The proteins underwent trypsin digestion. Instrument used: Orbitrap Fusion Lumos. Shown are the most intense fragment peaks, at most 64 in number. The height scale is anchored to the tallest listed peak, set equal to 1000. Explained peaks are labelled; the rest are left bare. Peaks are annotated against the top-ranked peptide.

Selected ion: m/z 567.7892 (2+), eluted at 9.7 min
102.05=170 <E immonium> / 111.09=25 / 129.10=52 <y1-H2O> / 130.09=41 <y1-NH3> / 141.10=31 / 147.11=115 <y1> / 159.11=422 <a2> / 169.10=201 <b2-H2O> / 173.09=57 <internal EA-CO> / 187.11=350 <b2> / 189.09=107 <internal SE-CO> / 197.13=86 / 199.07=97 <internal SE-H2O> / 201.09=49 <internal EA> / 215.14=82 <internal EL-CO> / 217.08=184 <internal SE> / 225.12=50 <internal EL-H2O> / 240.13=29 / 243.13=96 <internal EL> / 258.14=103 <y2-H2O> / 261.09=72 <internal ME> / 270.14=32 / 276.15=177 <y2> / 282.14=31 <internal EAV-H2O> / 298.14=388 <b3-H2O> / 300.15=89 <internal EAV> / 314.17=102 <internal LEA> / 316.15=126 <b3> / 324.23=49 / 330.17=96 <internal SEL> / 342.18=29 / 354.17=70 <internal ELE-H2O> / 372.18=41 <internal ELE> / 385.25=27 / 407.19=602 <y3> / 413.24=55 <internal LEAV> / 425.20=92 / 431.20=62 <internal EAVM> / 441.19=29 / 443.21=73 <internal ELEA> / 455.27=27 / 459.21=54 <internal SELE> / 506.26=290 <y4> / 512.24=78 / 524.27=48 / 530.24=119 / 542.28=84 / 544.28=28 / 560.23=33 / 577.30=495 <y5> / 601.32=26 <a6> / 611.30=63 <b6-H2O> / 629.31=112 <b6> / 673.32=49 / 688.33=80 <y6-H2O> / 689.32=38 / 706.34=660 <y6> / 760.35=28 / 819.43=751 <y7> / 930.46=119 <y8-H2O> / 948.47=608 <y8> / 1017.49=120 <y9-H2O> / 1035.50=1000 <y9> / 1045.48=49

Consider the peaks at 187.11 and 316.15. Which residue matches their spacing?
Delta = 129.04; match: glutamate (E) (residue mass 129.04).

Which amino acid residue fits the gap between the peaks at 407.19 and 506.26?
Difference 99.07, in line with valine (V) (residue mass 99.07).

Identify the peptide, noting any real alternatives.
VSELEAVMEK (99%)

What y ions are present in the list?
y1, y2, y3, y4, y5, y6, y7, y8 and y9.

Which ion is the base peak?
The peak at m/z 1035.50 is the ion y9, which here means the last 9 residues (SELEAVMEK), charge 1+.

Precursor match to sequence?
The theoretical m/z is 567.7892, which gives an error of 0.0 ppm.

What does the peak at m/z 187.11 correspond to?
The ion at m/z 187.11 is b2, corresponding to the first 2 residues (VS), charge 1+.